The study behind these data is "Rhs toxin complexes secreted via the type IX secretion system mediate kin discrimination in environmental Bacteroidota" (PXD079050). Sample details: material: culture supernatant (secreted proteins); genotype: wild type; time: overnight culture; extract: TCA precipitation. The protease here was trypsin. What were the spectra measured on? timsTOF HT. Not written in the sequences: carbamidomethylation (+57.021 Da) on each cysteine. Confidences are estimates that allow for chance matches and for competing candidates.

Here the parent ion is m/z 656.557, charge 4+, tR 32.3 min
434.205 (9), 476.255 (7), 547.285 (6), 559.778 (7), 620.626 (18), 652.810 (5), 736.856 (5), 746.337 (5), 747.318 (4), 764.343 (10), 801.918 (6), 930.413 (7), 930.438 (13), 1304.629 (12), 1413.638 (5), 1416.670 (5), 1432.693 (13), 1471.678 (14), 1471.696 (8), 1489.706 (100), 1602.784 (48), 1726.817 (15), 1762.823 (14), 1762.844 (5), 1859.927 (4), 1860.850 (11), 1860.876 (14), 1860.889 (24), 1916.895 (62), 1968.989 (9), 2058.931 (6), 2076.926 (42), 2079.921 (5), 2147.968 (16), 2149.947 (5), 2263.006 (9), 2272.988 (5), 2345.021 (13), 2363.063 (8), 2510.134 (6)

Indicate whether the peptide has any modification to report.
None.

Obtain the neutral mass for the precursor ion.
Subtract 1.00728 from the m/z and multiply the result by 4: 2622.199 Da.

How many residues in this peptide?
A total of 23 residues.

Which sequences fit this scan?
IFTNACGPCIGQWDREGAEKGEK
Est. probability: 99%
Other contenders: n/a

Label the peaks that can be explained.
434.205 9 int. FTNA
476.255 7 b4
547.285 6 b5
559.778 7 y10++
620.626 18 y16+++
652.810 5 y11++
736.856 5 none
746.337 5 b7-H2O
747.318 4 b7-NH3
764.343 10 b7
801.918 6 none
930.413 7 none
930.438 13 y16++
1304.629 12 y11
1413.638 5 none
1416.670 5 none
1432.693 13 y12
1471.678 14 none
1471.696 8 y13-H2O
1489.706 100 y13
1602.784 48 y14
1726.817 15 none
1762.823 14 y15
1762.844 5 none
1859.927 4 none
1860.850 11 none
1860.876 14 none
1860.889 24 none
1916.895 62 y17
1968.989 9 none
2058.931 6 y18-H2O
2076.926 42 y18
2079.921 5 none
2147.968 16 y19
2149.947 5 none
2263.006 9 none
2272.988 5 none
2345.021 13 y21-H2O
2363.063 8 y21
2510.134 6 y22

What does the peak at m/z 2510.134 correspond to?
m/z 2510.134 is due to y22, that is, the last 22 residues (FTNACGPCIGQWDREGAEKGEK), charge 1+.

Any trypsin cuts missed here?
Yes, 2; the enzyme did not cut after R15 and K20.

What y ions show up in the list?
y10, y11, y12, y13, y14, y15, y16, y17, y18, y19, y21 and y22.